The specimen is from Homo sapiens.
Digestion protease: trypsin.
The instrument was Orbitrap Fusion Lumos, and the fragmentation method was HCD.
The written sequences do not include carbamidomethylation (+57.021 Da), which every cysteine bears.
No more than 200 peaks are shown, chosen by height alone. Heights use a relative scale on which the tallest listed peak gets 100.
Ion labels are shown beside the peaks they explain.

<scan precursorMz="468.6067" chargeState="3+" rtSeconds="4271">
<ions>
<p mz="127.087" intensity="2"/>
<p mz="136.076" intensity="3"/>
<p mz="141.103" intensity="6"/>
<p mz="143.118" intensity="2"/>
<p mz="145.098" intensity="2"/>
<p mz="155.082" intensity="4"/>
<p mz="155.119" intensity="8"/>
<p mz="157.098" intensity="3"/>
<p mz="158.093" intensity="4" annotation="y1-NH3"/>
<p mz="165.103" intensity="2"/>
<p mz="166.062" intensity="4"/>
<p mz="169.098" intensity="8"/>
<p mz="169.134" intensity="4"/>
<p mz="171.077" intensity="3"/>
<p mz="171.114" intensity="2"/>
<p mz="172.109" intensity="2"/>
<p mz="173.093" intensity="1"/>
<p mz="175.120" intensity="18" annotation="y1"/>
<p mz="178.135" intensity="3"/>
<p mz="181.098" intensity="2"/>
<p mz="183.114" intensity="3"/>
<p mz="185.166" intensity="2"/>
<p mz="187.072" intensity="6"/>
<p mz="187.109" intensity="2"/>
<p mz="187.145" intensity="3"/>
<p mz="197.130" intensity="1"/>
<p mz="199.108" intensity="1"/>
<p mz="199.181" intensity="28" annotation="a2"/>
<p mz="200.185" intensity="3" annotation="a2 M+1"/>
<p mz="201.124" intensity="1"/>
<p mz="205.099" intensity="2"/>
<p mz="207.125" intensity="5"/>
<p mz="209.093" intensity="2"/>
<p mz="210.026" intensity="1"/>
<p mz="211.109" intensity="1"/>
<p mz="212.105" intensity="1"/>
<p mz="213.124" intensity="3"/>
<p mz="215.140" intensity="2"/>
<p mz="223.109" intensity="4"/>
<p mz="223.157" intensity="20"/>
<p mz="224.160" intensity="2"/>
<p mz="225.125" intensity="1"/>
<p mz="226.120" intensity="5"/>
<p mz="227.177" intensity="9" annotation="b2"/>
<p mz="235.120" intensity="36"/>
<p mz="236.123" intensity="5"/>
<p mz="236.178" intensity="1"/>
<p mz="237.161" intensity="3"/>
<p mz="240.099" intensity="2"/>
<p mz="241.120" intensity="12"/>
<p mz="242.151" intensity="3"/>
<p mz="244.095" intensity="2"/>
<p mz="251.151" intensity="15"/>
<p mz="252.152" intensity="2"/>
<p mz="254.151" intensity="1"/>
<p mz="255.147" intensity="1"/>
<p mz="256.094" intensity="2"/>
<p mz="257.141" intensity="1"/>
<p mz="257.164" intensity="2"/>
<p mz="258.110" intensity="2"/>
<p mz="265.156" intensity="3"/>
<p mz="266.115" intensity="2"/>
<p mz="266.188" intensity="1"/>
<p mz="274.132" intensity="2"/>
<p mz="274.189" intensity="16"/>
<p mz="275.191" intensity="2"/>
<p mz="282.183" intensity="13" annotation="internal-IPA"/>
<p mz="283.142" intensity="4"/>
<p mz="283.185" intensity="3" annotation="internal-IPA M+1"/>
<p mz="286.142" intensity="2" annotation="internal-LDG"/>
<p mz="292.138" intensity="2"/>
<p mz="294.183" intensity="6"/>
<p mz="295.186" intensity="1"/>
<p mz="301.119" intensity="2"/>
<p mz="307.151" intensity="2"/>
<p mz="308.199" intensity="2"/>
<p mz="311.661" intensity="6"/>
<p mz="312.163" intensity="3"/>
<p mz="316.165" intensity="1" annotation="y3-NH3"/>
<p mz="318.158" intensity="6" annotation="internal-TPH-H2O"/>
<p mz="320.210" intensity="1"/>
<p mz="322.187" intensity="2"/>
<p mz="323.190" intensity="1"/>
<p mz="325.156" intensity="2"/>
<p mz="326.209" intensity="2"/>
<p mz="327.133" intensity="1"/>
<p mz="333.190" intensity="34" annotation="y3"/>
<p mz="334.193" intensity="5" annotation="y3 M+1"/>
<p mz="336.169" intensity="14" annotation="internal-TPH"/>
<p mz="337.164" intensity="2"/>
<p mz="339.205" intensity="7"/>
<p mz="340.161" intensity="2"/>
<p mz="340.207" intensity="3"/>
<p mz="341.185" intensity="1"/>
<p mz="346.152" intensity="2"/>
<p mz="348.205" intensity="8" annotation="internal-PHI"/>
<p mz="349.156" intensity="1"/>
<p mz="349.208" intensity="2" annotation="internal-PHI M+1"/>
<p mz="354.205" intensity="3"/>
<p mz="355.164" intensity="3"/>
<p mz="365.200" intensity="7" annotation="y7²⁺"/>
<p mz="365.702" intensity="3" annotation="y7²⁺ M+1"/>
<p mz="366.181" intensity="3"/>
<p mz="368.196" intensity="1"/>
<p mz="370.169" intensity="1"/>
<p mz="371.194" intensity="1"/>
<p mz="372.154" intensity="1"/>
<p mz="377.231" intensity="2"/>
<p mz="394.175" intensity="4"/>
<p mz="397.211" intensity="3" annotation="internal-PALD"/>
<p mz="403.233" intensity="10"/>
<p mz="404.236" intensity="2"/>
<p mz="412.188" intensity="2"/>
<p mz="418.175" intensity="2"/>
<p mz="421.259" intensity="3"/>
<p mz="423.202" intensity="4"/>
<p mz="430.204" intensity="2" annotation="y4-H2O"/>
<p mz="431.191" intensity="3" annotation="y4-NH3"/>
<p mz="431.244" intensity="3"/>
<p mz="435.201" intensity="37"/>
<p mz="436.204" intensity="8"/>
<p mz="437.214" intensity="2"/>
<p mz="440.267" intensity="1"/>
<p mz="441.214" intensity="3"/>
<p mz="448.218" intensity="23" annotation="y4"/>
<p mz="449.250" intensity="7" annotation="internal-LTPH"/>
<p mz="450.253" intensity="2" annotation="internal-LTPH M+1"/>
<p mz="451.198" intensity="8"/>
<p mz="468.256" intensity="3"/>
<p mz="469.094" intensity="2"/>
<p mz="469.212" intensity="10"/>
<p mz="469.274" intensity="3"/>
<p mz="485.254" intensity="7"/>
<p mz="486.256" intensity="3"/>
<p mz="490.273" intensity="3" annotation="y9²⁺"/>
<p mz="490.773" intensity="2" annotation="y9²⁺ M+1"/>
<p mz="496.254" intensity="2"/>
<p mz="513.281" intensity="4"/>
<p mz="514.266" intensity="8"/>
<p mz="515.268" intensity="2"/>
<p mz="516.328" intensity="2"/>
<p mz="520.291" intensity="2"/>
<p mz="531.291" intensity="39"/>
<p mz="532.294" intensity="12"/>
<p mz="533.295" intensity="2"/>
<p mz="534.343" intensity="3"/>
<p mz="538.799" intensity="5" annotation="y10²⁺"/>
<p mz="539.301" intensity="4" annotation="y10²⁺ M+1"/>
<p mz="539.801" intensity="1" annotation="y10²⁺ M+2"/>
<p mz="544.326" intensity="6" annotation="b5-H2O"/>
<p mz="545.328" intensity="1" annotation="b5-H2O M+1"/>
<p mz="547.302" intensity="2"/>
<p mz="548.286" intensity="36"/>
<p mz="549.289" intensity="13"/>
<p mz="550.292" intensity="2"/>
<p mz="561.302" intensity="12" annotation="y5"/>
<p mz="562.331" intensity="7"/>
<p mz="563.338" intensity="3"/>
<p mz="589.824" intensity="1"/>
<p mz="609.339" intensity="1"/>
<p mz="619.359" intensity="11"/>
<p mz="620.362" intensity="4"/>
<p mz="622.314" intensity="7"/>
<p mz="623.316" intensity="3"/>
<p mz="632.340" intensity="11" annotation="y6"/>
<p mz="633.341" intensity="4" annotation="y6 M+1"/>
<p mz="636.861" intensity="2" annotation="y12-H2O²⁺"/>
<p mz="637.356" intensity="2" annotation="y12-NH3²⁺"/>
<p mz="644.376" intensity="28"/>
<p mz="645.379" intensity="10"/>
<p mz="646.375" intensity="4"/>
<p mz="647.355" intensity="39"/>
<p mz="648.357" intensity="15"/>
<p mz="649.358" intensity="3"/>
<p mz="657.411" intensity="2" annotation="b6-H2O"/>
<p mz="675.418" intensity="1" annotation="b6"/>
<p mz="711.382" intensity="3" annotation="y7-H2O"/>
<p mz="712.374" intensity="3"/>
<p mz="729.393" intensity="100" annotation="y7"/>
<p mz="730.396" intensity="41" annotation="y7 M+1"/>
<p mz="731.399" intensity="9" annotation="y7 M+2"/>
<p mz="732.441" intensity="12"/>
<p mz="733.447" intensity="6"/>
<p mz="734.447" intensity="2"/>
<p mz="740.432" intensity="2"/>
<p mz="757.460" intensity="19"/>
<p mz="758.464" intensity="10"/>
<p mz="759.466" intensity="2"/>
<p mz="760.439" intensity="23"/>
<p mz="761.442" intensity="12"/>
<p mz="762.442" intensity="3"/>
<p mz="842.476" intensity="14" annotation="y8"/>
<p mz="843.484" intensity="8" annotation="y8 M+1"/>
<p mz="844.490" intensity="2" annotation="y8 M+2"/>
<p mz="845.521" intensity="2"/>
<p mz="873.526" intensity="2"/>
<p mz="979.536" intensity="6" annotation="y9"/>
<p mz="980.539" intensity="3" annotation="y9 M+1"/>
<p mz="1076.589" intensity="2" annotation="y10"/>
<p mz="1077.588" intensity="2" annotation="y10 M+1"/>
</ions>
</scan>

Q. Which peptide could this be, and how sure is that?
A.
1. ILTPHIPALDGTR [0.99]

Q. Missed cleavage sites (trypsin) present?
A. The peptide contains none.

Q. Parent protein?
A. Dickkopf-related protein 2 (DKK2, Q9UBU2), residues 134 to 146.